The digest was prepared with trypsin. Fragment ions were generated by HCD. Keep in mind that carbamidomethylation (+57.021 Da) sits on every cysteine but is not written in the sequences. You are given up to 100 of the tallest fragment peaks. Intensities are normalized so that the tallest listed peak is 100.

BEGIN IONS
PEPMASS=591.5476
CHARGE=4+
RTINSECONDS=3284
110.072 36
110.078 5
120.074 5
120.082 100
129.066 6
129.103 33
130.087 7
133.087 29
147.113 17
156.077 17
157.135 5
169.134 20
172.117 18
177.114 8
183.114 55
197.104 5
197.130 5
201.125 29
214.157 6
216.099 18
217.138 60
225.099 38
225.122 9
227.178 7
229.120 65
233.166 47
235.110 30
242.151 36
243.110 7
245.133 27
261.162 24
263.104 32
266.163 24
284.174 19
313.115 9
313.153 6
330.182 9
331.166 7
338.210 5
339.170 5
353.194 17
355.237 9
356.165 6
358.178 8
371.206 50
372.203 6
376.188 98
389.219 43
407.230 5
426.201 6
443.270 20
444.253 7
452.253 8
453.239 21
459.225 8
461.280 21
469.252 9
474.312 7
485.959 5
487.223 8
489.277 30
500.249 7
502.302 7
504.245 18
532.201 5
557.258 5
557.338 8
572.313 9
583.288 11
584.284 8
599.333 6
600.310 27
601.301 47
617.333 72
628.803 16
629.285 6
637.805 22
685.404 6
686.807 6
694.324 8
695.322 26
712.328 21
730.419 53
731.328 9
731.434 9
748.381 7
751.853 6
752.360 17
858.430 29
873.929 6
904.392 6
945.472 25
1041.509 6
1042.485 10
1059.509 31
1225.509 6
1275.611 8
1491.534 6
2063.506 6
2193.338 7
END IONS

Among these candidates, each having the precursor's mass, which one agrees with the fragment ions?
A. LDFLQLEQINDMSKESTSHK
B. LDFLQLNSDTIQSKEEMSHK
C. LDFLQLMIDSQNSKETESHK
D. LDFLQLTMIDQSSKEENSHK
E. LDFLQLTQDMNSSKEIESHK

LDFLQLMIDSQNSKETESHK, labeled C. A count of matched b and y ions gives 9 for A, 9 for B, 17 for C, 9 for D and 10 for E.

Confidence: 99%
Annotated peaks:
mz,ion
110.07,imm(H)
120.08,imm(F)
129.10,y1-H2O
130.09,y1-NH3
147.11,y1
197.10,int. SH-CO
201.13,a2
214.16,int. LQ-CO
216.10,int. SQ
217.14,int. LM-CO
225.10,int. SH
229.12,b2
233.17,int. FL-CO
235.11,int. DF-CO
242.15,int. LQ
243.11,int. QN
245.13,int. LM
261.16,int. FL
263.10,int. DF
266.16,y2-H2O
284.17,y2
353.19,y3-H2O
355.24,int. LQL
358.18,b3-H2O
371.21,y3
376.19,b3
389.22,int. FLQ
459.23,int. NSKE
461.28,a4
489.28,b4
500.25,y4
502.30,int. FLQL
504.25,int. DFLQ
583.29,y5-H2O
599.33,b5-H2O
600.31,b5-NH3
601.30,y5
617.33,b5
628.80,y11-H2O++
629.29,y11-NH3++
637.81,y11++
686.81,y12-NH3++
695.32,y12++
712.33,y6-H2O
730.42,b6
751.85,y13++
858.43,y7
873.93,y15++
945.47,y8
1041.51,y9-H2O
1042.49,y9-NH3
1059.51,y9